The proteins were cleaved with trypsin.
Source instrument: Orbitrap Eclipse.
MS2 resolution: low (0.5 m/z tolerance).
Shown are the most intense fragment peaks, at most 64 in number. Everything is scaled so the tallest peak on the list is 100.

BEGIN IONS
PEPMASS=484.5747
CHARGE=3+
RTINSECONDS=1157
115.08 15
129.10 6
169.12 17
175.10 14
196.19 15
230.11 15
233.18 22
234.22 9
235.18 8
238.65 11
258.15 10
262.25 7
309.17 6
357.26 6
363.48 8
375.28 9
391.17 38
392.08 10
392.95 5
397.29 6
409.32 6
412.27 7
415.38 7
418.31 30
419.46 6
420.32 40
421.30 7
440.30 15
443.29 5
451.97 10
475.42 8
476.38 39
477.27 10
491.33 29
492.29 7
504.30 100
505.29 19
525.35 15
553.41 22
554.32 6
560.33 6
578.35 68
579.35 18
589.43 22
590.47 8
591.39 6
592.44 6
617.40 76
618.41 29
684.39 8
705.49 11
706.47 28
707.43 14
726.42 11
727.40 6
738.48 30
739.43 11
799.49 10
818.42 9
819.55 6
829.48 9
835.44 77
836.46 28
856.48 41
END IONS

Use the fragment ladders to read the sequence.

The uncharged mass of the precursor at m/z 484.5747 (3+) is 1450.702 Da.

y series (read from the C-terminus; start 19.018, water plus a proton):
y1 175.10: +156.08 = R
y2 262.25: +87.15 = S
y4 420.32: +158.07 = tentatively A + S, or G + T, order unknown
y5 491.33: +71.01 = A
y6 578.35: +87.02 = S
y7 738.48: +160.13 = C(+57.02)
y8 835.44: +96.96 = P
Remainder from the last y ion to MH+: 616.27 = residues left unassigned

The b ladder begins at 1.007 (a proton) and is read from the N-terminus:
b? 391.17: +390.16 = residues left unassigned
b? 504.30: +113.13 = L/I
b? 617.40: +113.10 = L/I

The steps fix [390.16 Da]LLPC(+57.02)SA[158.07 Da]SR, where a mass stands for residues that they leave open. L is written for L/I.

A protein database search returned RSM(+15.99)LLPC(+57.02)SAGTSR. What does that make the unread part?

390.16 = RSM(+15.99) (calculated 390.169)
158.07 = GT (calculated 158.069)
Total: 1450.702 Da calculated, 1450.702 Da from the precursor.

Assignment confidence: 0.99
Assigned peaks: 129.10 a1+, 175.10 y1+, 196.19 b3++, 262.25 y2+, 309.17 b5++, 391.17 b3+, 392.08 b3+ isotope, 409.32 y8-H2O++, 418.31 y8++, 420.32 y4+, 421.30 y4+ isotope, 491.33 y5+, 492.29 y5+ isotope, 504.30 b4+, 505.29 b4+ isotope, 560.33 y6-H2O+, 578.35 y6+, 579.35 y6+ isotope, 589.43 a5+, 617.40 b5+, 618.41 b5+ isotope, 738.48 y7+, 739.43 y7+ isotope, 818.42 y8-NH3+, 835.44 y8+, 836.46 y8+ isotope, 856.48 b7-H2O+